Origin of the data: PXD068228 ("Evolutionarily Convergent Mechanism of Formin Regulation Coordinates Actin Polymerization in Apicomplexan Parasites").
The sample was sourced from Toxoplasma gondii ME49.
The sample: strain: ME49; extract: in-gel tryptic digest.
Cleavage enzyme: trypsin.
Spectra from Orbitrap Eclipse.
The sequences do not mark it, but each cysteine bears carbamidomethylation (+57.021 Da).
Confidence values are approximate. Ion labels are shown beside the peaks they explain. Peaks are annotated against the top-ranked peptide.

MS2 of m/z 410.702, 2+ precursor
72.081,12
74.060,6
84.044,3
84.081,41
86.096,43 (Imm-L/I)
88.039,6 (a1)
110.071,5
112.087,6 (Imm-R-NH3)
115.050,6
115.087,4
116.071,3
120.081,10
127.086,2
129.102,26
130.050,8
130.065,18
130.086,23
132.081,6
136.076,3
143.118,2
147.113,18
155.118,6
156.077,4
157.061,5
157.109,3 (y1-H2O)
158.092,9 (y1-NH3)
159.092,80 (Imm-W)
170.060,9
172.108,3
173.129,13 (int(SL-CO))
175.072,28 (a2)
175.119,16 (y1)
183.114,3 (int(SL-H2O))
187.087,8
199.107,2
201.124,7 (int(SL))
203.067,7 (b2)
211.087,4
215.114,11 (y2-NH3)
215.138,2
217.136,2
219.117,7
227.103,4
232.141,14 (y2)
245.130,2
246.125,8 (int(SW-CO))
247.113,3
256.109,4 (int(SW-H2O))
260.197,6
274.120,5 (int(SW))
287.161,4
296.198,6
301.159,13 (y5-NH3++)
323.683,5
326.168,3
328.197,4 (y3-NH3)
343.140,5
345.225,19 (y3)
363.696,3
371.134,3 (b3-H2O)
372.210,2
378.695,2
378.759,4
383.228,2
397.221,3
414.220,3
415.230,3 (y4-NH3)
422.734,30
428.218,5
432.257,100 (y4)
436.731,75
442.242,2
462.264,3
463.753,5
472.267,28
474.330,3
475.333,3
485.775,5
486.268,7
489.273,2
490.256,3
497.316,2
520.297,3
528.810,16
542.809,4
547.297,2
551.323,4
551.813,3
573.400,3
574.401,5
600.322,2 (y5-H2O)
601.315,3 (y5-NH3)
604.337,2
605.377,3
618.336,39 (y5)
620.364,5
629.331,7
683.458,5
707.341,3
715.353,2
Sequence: DSWSLGR
Certainty: 0.99
Share of listed intensity explained: 45%
Bonds covered: 5 of 6
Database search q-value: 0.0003
Precursor neutral mass: 819.389 Da
Residues whose order the peaks leave open: D1-S2